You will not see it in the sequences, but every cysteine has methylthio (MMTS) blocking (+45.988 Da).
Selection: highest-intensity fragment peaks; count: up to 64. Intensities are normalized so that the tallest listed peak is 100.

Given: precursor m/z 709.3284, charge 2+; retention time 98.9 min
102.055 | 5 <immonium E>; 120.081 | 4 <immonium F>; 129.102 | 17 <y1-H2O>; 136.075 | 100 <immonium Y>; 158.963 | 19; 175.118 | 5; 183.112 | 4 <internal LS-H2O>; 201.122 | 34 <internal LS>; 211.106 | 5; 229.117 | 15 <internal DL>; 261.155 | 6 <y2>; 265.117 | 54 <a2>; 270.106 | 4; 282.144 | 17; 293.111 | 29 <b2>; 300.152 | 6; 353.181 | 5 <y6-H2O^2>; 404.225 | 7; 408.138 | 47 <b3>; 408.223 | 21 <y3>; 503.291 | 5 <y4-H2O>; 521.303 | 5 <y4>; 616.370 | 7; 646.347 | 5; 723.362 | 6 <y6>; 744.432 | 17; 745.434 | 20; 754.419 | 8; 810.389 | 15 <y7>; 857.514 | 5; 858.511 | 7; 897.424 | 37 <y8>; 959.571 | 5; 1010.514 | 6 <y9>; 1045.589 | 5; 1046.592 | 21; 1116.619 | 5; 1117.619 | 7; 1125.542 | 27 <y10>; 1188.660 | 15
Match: YEDLSSSDIFNK
Probability correct: 99%
Monoisotopic mass: 1416.6409 Da; Cleavages seen: 8 of 11; Protein: Low affinity K(+) transporter 1 (KCH1, P47114); Residues: 395-406; Protein's organism: Saccharomyces cerevisiae; Observed mass: 1416.642 Da; Residues whose order the peaks leave open: Y1-E2, S7-D8, N11-K12

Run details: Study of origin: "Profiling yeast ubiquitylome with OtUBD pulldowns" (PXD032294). This sample is of Saccharomyces cerevisiae origin. Sample conditions: material: whole cell lysate, affinity pulldown eluate; medium: YPD; time: mid-exponential phase. The sample was digested using trypsin. Acquired on Q Exactive.